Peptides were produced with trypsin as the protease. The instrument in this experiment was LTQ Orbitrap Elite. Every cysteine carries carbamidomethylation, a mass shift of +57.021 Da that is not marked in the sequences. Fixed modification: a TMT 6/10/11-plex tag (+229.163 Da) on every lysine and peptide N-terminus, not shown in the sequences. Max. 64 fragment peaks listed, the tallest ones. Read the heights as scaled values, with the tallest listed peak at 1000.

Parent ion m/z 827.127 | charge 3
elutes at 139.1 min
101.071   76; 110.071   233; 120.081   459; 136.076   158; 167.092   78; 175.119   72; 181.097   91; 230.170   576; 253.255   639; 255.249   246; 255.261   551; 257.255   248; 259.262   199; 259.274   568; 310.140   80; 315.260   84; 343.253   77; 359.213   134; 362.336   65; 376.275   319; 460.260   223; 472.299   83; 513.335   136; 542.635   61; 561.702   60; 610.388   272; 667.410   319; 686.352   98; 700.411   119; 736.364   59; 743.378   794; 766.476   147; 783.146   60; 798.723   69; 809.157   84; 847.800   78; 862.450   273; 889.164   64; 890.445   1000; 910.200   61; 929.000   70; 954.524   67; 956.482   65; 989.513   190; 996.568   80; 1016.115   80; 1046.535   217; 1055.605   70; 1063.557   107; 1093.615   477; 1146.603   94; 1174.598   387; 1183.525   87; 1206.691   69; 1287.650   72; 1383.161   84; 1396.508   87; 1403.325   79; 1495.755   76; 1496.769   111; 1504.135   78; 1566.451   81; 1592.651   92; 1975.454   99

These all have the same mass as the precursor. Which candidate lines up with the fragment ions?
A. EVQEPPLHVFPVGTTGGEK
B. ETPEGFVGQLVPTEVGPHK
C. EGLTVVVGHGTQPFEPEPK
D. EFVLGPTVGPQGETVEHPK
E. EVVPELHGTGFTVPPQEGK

Answer: B, ETPEGFVGQLVPTEVGPHK.

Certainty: 99%
Annotated peaks: b6 890.445, b5 743.378, cleaved tag 230.170, y8 1093.615, Imm-F 120.081, b9 1174.598, y1 376.275, y4 667.410, a6 862.450, y3 610.388, Imm-H 110.071, b2 460.260, b8 1046.535, b7 989.513, y5 766.476, y2 513.335, b1 359.213, b4 686.352, a9 1146.603, y7 996.568, Imm-Q 101.071